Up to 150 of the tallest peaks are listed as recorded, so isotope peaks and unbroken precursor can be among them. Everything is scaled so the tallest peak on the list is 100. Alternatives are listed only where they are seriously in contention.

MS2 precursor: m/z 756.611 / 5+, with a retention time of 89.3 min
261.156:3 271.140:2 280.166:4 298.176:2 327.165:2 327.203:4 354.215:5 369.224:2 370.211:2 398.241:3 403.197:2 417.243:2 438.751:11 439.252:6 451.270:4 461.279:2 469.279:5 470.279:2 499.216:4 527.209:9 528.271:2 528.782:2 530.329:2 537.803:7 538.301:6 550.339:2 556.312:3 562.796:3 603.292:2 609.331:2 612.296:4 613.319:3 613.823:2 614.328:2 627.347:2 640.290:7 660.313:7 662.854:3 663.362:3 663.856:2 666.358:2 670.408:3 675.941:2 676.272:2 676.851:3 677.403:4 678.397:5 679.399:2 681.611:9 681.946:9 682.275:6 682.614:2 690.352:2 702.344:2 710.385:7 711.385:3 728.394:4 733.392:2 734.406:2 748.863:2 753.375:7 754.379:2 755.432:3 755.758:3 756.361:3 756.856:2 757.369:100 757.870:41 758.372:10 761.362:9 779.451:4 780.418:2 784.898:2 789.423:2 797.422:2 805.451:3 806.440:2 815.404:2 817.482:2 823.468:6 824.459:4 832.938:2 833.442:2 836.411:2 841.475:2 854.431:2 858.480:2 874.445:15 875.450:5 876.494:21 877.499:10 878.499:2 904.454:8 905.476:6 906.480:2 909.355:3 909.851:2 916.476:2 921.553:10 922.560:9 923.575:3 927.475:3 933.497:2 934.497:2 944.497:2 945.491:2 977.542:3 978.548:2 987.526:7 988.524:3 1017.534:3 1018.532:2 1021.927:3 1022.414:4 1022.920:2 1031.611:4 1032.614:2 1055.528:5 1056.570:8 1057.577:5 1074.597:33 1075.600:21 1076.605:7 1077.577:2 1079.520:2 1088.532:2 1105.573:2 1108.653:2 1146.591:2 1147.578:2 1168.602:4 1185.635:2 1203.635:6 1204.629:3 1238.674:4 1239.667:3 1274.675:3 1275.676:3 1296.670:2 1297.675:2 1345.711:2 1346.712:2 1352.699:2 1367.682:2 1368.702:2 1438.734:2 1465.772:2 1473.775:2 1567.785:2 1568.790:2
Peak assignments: y3 +YIR (451.270), y4 +V (550.339), y5 +Q (678.397), y6 +T (779.451), y7 +P (876.494), y7(2+) (438.751), y8 +T (977.542), y9 +P (1074.597), y9(2+) (537.803), y10 +E (1203.635), y11 +A (1274.675), y12 +A (1345.711), y13 +Q (1473.775), b3 +VVQ (327.203), b4 +A (398.241), b5 +A (469.279), b6 +S (556.312), b7 +A (627.347), b8 +T (728.394), b9 +L (841.475), y7-H2O (858.480), y10-H2O (1185.635), b7-H2O (609.331), b8-H2O (710.385), b9-H2O (823.468), b9-NH3 (824.459), int(QAA) (271.140), int(PTV-H2O) (280.166), int(PTV) (298.176), int(PTQ) (327.165), int(PQK) (354.215), int(QIQ) (370.211), int(PQKPS) (538.301), int(PQKPSQ) (666.358), y7(2+) isotope (439.252), b5 isotope (470.279), y5 isotope (679.399), b8-H2O isotope (711.385), y7 isotope (877.499), y7 2nd isotope (878.499), y8 isotope (978.548), y9 isotope (1075.600), y9 2nd isotope (1076.605), y10 isotope (1204.629), y11 isotope (1275.676), y12 isotope (1346.712)
ID: VVQAASATLPTVPQKPSQNFQIQAAEPTPTQVYIR (99%)
Molecular formula: C169H272N46O52; Theoretical neutral mass: 3778.0054 Da; Matched intensity: 33%; Backbone bonds with an ion: 18 of 34; From protein: Transcription factor Sp2 (SP2, Q02086); Position in protein: 323-357; Measured neutral mass: 3778.019 Da; Order not shown by the fragments: V1-Q3, P10-I22, Y33-R35

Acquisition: Sampled organism(s): Homo sapiens. The sample: treatment: SP1 motif DNA; method: label-free. The sample was digested using trypsin. Fragmentation = HCD.